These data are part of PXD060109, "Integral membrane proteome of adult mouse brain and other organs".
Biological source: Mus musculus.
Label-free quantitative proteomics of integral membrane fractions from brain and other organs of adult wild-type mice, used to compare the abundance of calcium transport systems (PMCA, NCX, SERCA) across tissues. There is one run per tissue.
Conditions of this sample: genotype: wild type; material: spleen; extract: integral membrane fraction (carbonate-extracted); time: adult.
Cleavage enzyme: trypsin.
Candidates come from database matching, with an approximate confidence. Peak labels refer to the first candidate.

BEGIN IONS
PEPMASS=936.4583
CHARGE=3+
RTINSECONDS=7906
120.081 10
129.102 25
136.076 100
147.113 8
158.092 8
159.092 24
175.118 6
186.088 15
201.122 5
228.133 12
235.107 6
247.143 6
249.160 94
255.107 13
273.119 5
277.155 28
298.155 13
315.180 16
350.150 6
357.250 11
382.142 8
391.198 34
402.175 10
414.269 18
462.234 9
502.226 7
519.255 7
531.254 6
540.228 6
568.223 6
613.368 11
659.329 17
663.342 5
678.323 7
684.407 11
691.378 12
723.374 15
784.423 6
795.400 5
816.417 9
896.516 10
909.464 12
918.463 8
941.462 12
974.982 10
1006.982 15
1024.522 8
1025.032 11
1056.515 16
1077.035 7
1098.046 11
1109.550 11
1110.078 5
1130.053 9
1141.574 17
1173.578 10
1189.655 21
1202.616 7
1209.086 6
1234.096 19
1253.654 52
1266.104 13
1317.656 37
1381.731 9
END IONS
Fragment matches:
mz,ion
120.081,F immonium
129.102,y1-H2O
136.076,Y immonium
147.113,y1
158.092,internal NA-CO
159.092,W immonium
186.088,internal NA
228.133,internal IN
235.107,internal SF
247.143,internal FV
249.160,a2
255.107,internal NAS-H2O
273.119,internal NAS
277.155,b2
315.180,internal WK
350.150,internal YW
357.250,y3
382.142,internal MSY
391.198,b3
414.269,y4
462.234,b4
531.254,b5-H2O
568.223,internal MSYW
613.368,y6
659.329,y12^2
678.323,b6-H2O
684.407,y7
691.378,y13-CH4SO^2
723.374,y13^2
784.423,y14-CH4SO^2
795.400,b7
816.417,y14^2
909.464,y16-CH4SO^2
941.462,y16^2
974.982,y17-CH4SO^2
1006.982,y17^2
1024.522,y18-CH4SO^2
1025.032,y18-CH4SO^2 M+1
1056.515,y18^2
1130.053,y19^2
1141.574,y20-CH4SO^2
1173.578,y20^2
1209.086,y21^2
1253.654,y12-CH4SO
1266.104,y22^2
1317.656,y12
Potential peptides:
- YINASFVMSYWKPEM(+15.99)M(+15.99)IAAQGPLK: 99%
PTMs: oxidation on M15 and oxidation on M16 | Formula: C129H195N29O35S3 | Monoisotopic mass: 2806.3533 Da | Bonds covered: 15 of 23 | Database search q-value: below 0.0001 | Protein match: Receptor-type tyrosine-protein phosphatase C (Ptprc, P06800) | Taxon: Mus musculus | Order not shown by the fragments: Y1-I2, S9-Y10, P13-I17, A19-Q20, P22-L23